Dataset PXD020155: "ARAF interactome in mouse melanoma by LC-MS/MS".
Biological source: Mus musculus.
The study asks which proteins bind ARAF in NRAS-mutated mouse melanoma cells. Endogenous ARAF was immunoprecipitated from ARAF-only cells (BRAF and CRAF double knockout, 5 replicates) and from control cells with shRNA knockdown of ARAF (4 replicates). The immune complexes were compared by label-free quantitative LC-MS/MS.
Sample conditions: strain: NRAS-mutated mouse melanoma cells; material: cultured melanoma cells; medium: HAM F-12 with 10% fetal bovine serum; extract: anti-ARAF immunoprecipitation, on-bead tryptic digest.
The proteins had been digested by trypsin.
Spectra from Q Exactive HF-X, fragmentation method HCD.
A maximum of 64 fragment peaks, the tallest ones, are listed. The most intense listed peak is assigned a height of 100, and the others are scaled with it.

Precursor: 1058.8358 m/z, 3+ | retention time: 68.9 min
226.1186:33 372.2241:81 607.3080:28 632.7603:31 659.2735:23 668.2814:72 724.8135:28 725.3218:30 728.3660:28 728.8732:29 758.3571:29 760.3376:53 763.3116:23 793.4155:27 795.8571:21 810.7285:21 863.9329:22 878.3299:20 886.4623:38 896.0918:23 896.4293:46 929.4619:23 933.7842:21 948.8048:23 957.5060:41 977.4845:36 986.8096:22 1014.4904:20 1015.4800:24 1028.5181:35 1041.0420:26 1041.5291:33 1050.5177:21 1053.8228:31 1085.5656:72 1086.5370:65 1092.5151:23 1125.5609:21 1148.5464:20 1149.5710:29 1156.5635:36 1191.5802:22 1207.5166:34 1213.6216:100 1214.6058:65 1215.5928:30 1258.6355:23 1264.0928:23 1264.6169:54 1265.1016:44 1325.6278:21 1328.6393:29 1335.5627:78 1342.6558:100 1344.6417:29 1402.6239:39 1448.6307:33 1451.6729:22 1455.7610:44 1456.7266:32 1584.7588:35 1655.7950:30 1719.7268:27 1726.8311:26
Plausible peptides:
1. SEDSTKDDTDLGALAAEIEGAGAAKEQEPQK, 0.99
Modifications: none
Elemental formula: C130H212N36O56
Monoisotopic mass: 3173.4848 Da
Precursor mass error: +0.2 ppm
Share of listed intensity explained: 62%
Backbone bonds with an ion: 20 of 30
Protein match: Eukaryotic translation initiation factor 5B (Eif5b, Q05D44)
Residues: 9-39
Observed mass: 3173.486 Da
Fragment annotation: int PQ 226.1186, y3 372.2241, y12++ 607.3080, b12++ 632.7603, b13-H2O++ 659.2735, b13++ 668.2814, b14++ 724.8135, b14++ 13C 725.3218, y14++ 728.3660, y14++ 13C 728.8732, y6 758.3571, b15++ 760.3376, b7 763.3116, b16++ 795.8571, y17++ 863.9329, b8 878.3299, y7 886.4623, y8 957.5060, y29+++ 986.8096, y9 1028.5181, y21++ 1041.0420, y10 1085.5656, b11 1207.5166, y12 1213.6216, y25++ 1264.0928, b26-NH3++ 1265.1016, y13-NH3 1325.6278, b27-H2O++ 1328.6393, b13 1335.5627, y13 1342.6558, b14 1448.6307, y14 1455.7610, y15 1584.7588, y16 1655.7950, b17 1719.7268, y17 1726.8311